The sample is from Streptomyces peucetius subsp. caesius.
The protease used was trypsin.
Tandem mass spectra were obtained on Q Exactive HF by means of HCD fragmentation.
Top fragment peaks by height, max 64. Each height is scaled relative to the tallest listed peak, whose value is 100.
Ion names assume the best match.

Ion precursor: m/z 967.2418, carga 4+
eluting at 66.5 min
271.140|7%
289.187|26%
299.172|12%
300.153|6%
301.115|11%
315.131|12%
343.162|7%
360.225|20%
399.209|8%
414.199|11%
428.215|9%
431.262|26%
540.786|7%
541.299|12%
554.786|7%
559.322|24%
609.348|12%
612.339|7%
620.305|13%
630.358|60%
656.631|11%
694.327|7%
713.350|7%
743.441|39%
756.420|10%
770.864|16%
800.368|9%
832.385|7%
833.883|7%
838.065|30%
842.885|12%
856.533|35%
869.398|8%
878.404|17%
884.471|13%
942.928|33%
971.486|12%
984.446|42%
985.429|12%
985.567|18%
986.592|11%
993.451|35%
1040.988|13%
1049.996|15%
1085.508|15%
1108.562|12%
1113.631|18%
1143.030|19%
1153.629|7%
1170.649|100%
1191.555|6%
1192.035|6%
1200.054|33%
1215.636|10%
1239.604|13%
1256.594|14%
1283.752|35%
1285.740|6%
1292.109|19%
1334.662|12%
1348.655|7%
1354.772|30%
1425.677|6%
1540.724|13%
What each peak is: 289.187 [y3+], 360.225 [y4+], 431.262 [y5+], 559.322 [y6+], 630.358 [y7+], 743.441 [y8+], 856.533 [y9+], 985.567 [y10+], 1113.631 [y11+], 1170.649 [y12+], 1283.752 [y13+], 1354.772 [y14+], 399.209 [b4+], 609.348 [b6+], 756.420 [b7+], 884.471 [b8+], 1108.562 [b10+], 554.786 [b10++], 1239.604 [b11+], 620.305 [b11++], 1425.677 [b12+], 713.350 [b12++], 1540.724 [b13+], 770.864 [b13++], 842.885 [b15++], 878.404 [b16++], 942.928 [b17++], 993.451 [b18++], 1049.996 [b19++], 1085.508 [b20++], 1143.030 [b21++], 1200.054 [b22++], 800.368 [b22+++], 1256.594 [b23++], 838.065 [b23+++], 1292.109 [b24++], 1348.655 [b25++], 1153.629 [y12-NH3+], 833.883 [b15-H2O++], 869.398 [b16-H2O++], 984.446 [b18-H2O++], 1040.988 [b19-H2O++], 1191.555 [b22-NH3++], 271.140 [AQA internal], 299.172 [NLA internal], 301.115 [ADN internal], 315.131 [GQE internal], 343.162 [DNL internal], 414.199 [LADN internal], 428.215 [IGQE internal]
Best candidate: AGRNPLFQSHMWDGSAETLADNLAIGQELLAQAAAAK (99%)
PTMs: none | Molecular formula: C168H265N49O54S | Theoretical neutral mass: 3864.9217 Da | Measured neutral mass: 3864.938 Da | Order not shown by the fragments: A1-N4, P5-L6, S9-H10, G14-S15, A35-K37